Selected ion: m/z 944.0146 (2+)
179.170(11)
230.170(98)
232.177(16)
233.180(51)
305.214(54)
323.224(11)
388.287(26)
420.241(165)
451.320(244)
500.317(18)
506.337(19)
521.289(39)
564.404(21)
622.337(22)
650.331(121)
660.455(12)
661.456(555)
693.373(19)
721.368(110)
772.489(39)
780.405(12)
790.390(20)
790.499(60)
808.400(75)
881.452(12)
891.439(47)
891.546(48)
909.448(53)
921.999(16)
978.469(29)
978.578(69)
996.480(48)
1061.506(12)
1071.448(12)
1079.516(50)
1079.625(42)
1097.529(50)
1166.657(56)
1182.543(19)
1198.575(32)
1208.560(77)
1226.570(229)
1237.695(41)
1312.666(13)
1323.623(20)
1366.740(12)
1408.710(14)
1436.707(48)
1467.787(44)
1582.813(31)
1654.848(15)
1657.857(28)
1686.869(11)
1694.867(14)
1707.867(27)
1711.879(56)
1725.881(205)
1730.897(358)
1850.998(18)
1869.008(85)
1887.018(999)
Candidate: (tmtpro)-DTEASTSTEPLK(tmtpro)
Confidence: confident
Calculated mass: 1886.0130 Da
Precursor mass error: +0.9 ppm
Share of listed intensity explained: 75%
Bond coverage: 11 of 11
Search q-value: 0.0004
Peak labels: 451.320 y(1), 564.404 y(2), 661.456 y(3), 790.499 y(4), 891.546 y(5), 978.578 y(6), 1079.625 y(7), 1166.657 y(8), 1237.695 y(9), 1366.740 y(10), 1467.787 y(11), 420.241 b(1), 521.289 b(2), 650.331 b(3), 721.368 b(4), 808.400 b(5), 909.448 b(6), 996.480 b(7), 1097.529 b(8), 1226.570 b(9), 1323.623 b(10), 1436.707 b(11), 772.489 y(4)-H2O, 790.390 b(5)-H2O, 891.439 b(6)-H2O, 978.469 b(7)-H2O, 1079.516 b(8)-H2O, 1208.560 b(9)-H2O, 622.337 a(3), 693.373 a(4), 780.405 a(5), 881.452 a(6), 1198.575 a(9), 1408.710 a(11), 1887.018 prec, 305.214 tag ion

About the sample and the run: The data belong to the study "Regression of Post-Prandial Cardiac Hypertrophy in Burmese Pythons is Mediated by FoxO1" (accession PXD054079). Species of origin: Python bivittatus. Sample conditions: material: heart ventricle tissue; mixed: pooled feeding timepoints (TMT multiplex). The digestion used trypsin. Measured on Q Exactive HF-X. The peak lists were processed by MaxQuant, which moves fragments of known charge to their 1+ m/z.